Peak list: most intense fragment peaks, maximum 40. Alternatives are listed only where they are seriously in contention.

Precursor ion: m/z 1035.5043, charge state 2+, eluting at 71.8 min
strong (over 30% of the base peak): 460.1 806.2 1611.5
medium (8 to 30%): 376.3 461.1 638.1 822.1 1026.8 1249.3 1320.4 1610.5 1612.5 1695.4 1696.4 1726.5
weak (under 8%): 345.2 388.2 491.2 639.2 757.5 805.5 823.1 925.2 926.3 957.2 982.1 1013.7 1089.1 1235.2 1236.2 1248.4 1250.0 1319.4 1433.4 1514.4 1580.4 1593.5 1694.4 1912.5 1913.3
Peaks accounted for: 376.3 (y1 +K(+229.16)), 491.2 (y2 +D), 638.1 (y3 +F), 925.2 (y6 +STV), 1248.4 (y8 +C(+57.02)Y), 1319.4 (y9 +A), 757.5 (y10²⁺ +H(+57.02)), 1610.5 (y11 +P), 806.2 (y11²⁺), 345.2 (b1 +(+229.16)-D), 460.1 (b2 +D), 822.1 (b5 +PH(+57.02)A), 982.1 (b6 +C(+57.02)), 1694.4 (b12), 1593.5 (y11-NH3), 461.1 (b2 M+1), 823.1 (b5 M+1)
Ranked matches:
  (+229.16)-DDPH(+57.02)AC(+57.02)YSTVFDK(+229.16)	90%
PTMs: a TMT 6/10/11-plex tag on the N-terminus, carbamidomethylation on H4, carbamidomethylation on C6 and a TMT 6/10/11-plex tag on K13
Chemical formula: C85[13C]8H138N20[15N]2O29S
Precursor mass error: +0.5 ppm
Organism: Bos taurus

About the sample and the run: Sample organism: Mus musculus. The study asks how loss of sacsin, the protein mutated in the inherited cerebellar ataxia ARSACS, causes cellular deficits. Sacsin knockout and wild type human SH-SY5Y cells and mouse primary cortical neurons were profiled by proteome, phosphoproteome, kinome and surfaceome analyses. The single run here is a TMT-multiplexed primary neuron proteome search result that combines both genotypes. The proteins were cleaved with trypsin. Fragmentation mode: CID. The fragment scans are low resolution (about ±0.5 m/z).